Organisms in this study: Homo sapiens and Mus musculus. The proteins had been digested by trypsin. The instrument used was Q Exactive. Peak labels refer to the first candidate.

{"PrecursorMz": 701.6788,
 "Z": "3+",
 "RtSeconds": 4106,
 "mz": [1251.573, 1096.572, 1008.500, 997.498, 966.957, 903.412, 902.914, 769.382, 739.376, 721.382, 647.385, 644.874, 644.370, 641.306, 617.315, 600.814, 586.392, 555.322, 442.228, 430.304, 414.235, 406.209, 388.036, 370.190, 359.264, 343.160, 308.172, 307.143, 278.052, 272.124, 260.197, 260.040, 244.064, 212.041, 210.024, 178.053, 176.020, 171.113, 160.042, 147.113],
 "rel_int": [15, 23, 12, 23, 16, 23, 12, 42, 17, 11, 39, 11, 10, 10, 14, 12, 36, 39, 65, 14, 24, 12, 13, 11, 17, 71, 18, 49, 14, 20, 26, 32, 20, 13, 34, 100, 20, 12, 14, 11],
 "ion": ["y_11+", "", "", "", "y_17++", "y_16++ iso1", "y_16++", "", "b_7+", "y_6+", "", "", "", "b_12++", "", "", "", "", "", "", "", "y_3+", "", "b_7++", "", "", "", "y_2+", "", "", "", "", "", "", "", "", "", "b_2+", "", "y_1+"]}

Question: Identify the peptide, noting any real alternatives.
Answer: AVKSSEHINEGETAMLVC[Carbamidomethyl]K (99%)

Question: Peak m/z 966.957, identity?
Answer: The ion at m/z 966.957 is y_17++, corresponding to the last 17 residues (KSSEHINEGETAMLVCK), charge 2+.

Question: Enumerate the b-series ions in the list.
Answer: b2, b7 and b12.